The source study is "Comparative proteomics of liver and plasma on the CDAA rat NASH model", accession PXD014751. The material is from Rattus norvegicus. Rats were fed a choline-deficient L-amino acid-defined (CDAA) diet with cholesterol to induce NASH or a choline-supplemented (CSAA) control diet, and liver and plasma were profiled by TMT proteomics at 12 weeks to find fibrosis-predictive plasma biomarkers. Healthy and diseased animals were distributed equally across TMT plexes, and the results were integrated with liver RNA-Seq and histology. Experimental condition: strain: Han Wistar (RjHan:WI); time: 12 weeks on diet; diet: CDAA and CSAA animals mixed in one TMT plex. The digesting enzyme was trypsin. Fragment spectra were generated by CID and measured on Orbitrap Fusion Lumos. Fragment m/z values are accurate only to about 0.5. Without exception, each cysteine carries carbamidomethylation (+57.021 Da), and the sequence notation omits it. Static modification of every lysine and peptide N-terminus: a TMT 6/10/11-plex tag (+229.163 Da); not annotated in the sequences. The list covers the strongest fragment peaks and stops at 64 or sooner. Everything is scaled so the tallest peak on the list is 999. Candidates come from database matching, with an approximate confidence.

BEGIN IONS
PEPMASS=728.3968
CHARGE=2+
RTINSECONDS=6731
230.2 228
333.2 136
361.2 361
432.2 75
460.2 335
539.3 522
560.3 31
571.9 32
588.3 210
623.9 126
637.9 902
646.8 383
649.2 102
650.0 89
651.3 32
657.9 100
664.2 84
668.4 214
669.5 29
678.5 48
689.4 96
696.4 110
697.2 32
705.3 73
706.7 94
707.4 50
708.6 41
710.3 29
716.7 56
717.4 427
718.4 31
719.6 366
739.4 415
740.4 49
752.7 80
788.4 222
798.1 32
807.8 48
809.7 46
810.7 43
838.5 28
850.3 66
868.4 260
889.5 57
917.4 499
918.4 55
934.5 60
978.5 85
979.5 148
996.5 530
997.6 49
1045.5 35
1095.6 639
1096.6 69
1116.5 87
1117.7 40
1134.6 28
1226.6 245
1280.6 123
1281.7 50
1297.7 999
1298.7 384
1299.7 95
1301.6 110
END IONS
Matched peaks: 333.2 is a1, 361.2 is b1, 432.2 is a2, 460.2 is b2, 539.3 is y2, 560.3 is a3, 588.3 is b3, 637.9 is b7 2+, 651.3 is y3-NH3, 668.4 is y3, 669.5 is y3 isotope, 717.4 is b4, 718.4 is b4 isotope, 719.6 is precursor-H2O 2+, 739.4 is y4, 740.4 is y4 isotope, 788.4 is b5, 850.3 is y5-H2O, 868.4 is y5, 889.5 is a6, 917.4 is b6, 918.4 is b6 isotope, 978.5 is y6-H2O, 979.5 is y6-NH3, 996.5 is y6, 997.6 is y6 isotope, 1095.6 is y7, 1096.6 is y7 isotope
Candidate: MVQEAEKY - 0.99
Chemical formula: C59[13C]8H108N12[15N]2O19S | Intensity explained: 61% | Bonds covered: 7 of 7 | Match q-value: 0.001 | Termini: one end was not made by the enzyme